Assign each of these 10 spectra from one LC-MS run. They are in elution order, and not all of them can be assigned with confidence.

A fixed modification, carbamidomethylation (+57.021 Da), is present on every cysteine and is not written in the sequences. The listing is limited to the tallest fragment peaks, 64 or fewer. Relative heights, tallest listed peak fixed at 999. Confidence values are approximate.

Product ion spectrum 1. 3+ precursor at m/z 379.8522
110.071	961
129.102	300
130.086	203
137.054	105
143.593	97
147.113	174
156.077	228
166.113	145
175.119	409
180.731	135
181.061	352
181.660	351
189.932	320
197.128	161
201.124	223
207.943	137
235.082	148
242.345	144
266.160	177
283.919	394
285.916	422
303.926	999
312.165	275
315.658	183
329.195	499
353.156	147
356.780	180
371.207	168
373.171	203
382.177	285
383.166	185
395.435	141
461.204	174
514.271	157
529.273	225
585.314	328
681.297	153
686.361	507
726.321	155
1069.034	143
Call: AGDAHTAGQPGR
Match probability: 95%
Explained peaks:
* 110.071 = H immonium
* 175.119 = y(1)
* 312.165 = y(3)-NH3
* 329.195 = y(3)
* 514.271 = y(5)
* 585.314 = y(6)
* 681.297 = b(8)
* 686.361 = y(7)

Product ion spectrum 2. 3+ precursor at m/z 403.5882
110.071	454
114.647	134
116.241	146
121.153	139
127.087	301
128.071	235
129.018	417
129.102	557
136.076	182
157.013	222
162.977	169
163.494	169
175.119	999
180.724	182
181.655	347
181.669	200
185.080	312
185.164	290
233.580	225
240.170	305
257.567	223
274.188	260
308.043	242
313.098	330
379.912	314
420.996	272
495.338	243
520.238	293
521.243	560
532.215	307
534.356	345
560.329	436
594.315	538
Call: unassigned

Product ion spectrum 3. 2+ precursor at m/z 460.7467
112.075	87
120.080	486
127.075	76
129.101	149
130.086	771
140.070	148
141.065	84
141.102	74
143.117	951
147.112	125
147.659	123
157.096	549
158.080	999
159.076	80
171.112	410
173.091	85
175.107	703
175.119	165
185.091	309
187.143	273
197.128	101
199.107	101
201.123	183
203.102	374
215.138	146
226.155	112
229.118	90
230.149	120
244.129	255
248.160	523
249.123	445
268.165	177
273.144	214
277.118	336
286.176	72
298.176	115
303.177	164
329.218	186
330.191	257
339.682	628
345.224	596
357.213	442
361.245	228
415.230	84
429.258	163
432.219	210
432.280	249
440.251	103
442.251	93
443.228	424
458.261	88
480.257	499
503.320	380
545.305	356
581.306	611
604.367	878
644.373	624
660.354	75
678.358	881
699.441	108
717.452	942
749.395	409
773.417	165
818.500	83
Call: FEVIEGAR
Match probability: 90%
Explained peaks:
* 120.080 = F immonium
* 175.119 = y(1)
* 249.123 = a(2)
* 277.118 = b(2)
* 303.177 = y(3)
* 432.219 = y(4)
* 545.305 = y(5)
* 644.373 = y(6)
* 773.417 = y(7)

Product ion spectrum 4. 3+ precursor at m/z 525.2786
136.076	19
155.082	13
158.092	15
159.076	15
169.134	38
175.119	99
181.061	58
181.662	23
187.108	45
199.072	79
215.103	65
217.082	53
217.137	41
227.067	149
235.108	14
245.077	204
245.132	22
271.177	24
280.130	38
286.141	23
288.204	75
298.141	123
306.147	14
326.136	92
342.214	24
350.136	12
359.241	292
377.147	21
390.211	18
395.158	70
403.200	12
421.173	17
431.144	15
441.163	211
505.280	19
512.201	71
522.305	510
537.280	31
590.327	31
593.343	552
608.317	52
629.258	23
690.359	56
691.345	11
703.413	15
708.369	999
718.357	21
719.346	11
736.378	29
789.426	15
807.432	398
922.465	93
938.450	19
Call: unassigned
Part of the spectrum fits: EDVDAYALR, 2+, precursor 526.26. Ions: y(1) 175.119, b(2) 245.077, y(2) 288.204, y(3) 359.241, y(4) 522.305, y(5) 593.343, y(6) 708.369, y(7) 807.432, y(8) 922.465

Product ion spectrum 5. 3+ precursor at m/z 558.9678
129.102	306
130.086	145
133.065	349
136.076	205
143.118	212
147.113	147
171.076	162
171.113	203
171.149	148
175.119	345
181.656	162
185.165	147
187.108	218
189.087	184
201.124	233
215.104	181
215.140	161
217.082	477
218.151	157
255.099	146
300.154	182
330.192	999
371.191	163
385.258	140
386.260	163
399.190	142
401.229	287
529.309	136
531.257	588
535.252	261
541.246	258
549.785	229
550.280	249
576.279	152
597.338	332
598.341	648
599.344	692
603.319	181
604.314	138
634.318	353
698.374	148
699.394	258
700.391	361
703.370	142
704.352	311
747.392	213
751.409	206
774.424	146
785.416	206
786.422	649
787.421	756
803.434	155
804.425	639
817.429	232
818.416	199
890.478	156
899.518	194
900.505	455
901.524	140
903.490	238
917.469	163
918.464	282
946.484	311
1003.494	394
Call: unknown

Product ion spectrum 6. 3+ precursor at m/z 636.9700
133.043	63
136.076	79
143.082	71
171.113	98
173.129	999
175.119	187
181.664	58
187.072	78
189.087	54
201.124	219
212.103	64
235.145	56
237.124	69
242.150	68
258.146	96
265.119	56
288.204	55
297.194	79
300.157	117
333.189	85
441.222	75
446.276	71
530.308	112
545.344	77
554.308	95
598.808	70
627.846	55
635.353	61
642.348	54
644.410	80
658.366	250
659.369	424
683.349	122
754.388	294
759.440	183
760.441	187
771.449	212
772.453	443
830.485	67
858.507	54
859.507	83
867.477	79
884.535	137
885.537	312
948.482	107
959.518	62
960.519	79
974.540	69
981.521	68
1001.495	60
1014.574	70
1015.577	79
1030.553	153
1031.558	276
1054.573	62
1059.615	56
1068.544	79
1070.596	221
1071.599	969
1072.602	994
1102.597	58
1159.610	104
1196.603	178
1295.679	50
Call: unidentified
Part of the spectrum fits: TVGELIQNQIR, 2+, precursor 635.86. Ions: y(1) 175.119, b(2) 201.124, b(3) 258.146, y(2) 288.204, y(4) 530.308, y(5) 658.366, y(6) 771.449, y(7) 884.535, y(9) 1070.596

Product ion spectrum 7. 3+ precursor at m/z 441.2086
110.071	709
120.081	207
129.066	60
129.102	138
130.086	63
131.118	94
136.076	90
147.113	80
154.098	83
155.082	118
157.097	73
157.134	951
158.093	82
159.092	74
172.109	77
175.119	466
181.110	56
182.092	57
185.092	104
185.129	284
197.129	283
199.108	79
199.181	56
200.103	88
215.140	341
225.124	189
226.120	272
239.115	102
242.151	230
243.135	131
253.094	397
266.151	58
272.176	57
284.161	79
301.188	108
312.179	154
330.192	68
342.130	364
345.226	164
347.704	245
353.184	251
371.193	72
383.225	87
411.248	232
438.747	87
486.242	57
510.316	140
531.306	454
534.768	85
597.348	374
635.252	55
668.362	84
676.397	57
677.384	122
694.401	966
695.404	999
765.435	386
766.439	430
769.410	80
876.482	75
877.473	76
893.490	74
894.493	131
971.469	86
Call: no reliable match
Part of the spectrum fits: ALELQAPSVVHR, 3+, precursor 440.59. Ions: y(1) 175.119, b(2) 185.129, y(2) 312.179, y(3) 411.248, y(4) 510.316, y(5) 597.348, y(6) 694.401, y(7) 765.435, y(8) 893.490

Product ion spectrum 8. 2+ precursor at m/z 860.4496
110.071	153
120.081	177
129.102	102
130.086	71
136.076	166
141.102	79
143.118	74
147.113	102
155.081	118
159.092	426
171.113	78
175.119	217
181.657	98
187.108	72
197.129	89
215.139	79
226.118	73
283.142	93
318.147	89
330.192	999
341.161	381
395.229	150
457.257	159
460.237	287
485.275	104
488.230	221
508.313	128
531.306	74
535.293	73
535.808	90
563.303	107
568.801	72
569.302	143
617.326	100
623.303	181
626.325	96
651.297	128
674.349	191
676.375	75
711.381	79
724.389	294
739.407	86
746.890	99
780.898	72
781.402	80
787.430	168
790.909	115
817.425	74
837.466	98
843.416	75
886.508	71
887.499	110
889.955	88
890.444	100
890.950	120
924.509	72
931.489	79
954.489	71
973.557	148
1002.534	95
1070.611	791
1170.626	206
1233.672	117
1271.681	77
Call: no peptide assigned

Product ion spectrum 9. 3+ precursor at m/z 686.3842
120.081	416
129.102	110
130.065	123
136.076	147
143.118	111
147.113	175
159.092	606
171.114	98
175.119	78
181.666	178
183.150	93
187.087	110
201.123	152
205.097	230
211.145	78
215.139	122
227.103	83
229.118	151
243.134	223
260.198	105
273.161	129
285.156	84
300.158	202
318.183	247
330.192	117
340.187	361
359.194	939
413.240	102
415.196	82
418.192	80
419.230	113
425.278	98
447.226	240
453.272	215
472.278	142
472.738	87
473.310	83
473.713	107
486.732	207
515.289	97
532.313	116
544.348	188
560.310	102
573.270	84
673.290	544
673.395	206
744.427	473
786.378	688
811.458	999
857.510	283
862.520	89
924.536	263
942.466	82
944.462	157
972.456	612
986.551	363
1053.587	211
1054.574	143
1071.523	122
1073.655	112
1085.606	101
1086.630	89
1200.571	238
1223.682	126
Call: unassigned
Part of the spectrum fits: TREGNDLWVELAEANVLK, 3+, precursor 686.36. Ions: y(1) 147.113, y(2) 260.198, y(4) 473.310, y(5) 544.348, b(6) 673.290, y(7) 744.427, b(7) 786.378, y(8) 857.510, b(8) 972.456, y(9) 986.551, b(9) 1071.523, b(10) 1200.571

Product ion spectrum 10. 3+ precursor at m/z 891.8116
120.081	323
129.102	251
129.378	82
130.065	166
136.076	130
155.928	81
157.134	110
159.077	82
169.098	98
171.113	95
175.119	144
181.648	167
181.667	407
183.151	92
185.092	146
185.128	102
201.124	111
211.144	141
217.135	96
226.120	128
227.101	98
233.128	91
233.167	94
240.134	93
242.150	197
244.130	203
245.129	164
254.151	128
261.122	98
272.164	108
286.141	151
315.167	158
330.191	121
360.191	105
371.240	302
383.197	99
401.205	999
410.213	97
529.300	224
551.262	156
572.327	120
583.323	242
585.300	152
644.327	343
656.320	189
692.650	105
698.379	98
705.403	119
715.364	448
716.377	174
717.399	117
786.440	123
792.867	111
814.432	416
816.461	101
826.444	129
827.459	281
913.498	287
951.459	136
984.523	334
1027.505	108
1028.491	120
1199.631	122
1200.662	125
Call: none found

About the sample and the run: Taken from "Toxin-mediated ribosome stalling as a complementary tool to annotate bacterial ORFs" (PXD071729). Sample source (organism): Mycobacterium tuberculosis H37Rv. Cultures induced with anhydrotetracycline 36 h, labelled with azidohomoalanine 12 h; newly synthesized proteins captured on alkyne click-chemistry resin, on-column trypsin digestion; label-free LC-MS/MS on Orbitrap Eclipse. Proteolysis was carried out with trypsin. Instrument | Orbitrap Eclipse.